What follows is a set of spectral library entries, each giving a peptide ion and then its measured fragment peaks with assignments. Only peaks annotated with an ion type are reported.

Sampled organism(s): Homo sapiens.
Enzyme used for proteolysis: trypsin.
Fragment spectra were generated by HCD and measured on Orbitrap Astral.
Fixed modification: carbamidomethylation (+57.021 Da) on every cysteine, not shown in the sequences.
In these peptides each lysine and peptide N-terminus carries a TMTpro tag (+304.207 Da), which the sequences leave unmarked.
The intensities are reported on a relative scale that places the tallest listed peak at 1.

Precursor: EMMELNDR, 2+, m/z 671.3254
```text
112.086	0.20 [imm R-NH3]
158.093	0.11 [y1-NH3]
175.118	1.00 [y1]
290.145	0.09 [y2]
434.255	0.22 [b1]
517.274	0.35 [y4]
565.297	0.33 [b2]
646.317	0.11 [y5]
696.346	0.08 [b3]
825.379	0.45 [b4]
908.394	0.37 [y7]
```
P(correct): 0.99

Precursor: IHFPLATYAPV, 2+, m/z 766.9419
```text
110.071	0.07 [imm H]
120.081	0.14 [imm F]
136.075	0.11 [imm Y]
169.097	0.08 [int. AP]
183.149	0.14 [int. PL-CO]
211.144	0.13 [int. PL]
215.138	1.00 [y2]
282.181	0.12 [int. PLA]
285.133	0.04 [int. HF]
286.175	0.07 [y3]
383.230	0.05 [int. PLAT]
390.303	0.09 [a1]
418.299	0.31 [b1]
456.783	0.42 [b5++]
492.301	0.26 [b6++]
527.362	0.10 [a2]
533.821	0.84 [b7-H2O++]
542.825	0.07 [b7++]
555.357	0.66 [b2]
615.351	0.04 [b8-H2O++]
659.875	0.09 [b9++]
674.429	0.25 [a3]
702.425	0.70 [b3]
912.559	0.08 [b5]
983.599	0.07 [b6]
1066.643	0.06 [b7-H2O]
1247.704	0.04 [b8]
1318.755	0.06 [b9]
```
P(correct): 0.99